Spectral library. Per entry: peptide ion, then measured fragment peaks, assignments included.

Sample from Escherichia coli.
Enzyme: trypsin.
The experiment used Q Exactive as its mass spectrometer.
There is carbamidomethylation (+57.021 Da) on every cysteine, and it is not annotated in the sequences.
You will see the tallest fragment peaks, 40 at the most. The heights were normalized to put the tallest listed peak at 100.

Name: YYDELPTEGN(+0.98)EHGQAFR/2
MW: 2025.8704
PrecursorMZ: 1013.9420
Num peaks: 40
171.112 4 int(PT-CO)
175.119 10 y1+
199.108 4 int(PT)
243.133 5 int(EL)
245.076 25 int(DE)
277.153 4
279.097 10 int(YD)
299.139 27 a2+
310.140 4 int(PTE-H2O)
322.187 4 y2+
327.134 18 b2+
328.149 4 int(PTE)
358.160 25 int(DEL)
367.201 4
393.224 6 y3+
395.194 4
408.139 20 int(YDE)
442.160 34 b3+
493.227 5
500.200 5 int(PTEGN(+0.98))
508.169 3
521.221 12 int(YDEL)
543.209 14 a4+
571.203 29 b4+
578.305 11 y5+
639.268 6
656.291 12 a5+
672.308 5 y12++
684.290 5 b5+
715.363 16 y6+
844.404 34 y7+
941.422 3 y8-H2O+
959.430 10 y8+
1016.453 25 y9+
1145.498 8 y10+
1246.553 8 y11+
1325.583 7 y12-H2O+
1326.589 8 y12-H2O+ M+1
1343.597 100 y12+
1456.678 6 y13+
P(correct): 99%

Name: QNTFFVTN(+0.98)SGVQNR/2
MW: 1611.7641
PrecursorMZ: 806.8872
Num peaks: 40
120.081 49 imm. F
129.102 15
130.086 10
136.076 14
140.070 10
147.113 10
175.119 18 y1+
181.061 10
185.092 12
198.088 14
203.102 29
225.098 19 b2-H2O+
226.082 32 b2-NH3+
231.097 15
243.109 39 b2+
249.124 11 int(TF)
258.144 10
289.161 9 y2+
309.119 13
326.145 27 b3-H2O+
327.130 37 b3-NH3+
342.129 6
344.156 23 b3+
417.220 10 y3+
428.197 15
429.183 16
446.203 24
456.185 14
473.214 13 b4-H2O+
474.200 33 b4-NH3+
573.311 17 y5+
660.342 78 y6+
775.370 45 y7+
858.418 10
876.416 100 y8+
975.480 57 y9+
1109.461 10
1122.552 53 y10+
1269.614 19 y11+
1370.677 12 y12+
P(correct): 99%

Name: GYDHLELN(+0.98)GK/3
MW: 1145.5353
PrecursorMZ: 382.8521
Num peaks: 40
84.045 3 imm. E-H2O
84.081 20 imm. K-NH3
86.097 29 imm. L/I
91.055 2
101.108 2 imm. K
102.055 3 imm. E
104.053 2
110.071 13 imm. H
119.049 4
120.081 2
129.102 19 y1-H2O+
130.086 9 y1-NH3+
136.076 100 imm. Y
147.113 10 y1+
166.061 2
173.092 12
186.124 5 y2-H2O+
187.107 2 y2-NH3+
193.097 49 a2+
204.134 32 y2+
207.113 6
221.092 2 b2+
225.098 7 int(DH-CO)
235.082 4
236.066 4
243.133 3 int(LE)
251.150 3 int(HL)
253.093 29 int(DH)
286.176 4
301.150 3 y3-H2O+
319.161 17 y3+
366.176 7 int(DHL)
416.155 3 int(YDH)
432.245 5 y4+
495.220 5 int(DHLE)
543.279 2 y5-H2O+
561.288 2 y5+
603.280 2
608.302 2
674.371 5 y6+
P(correct): 99%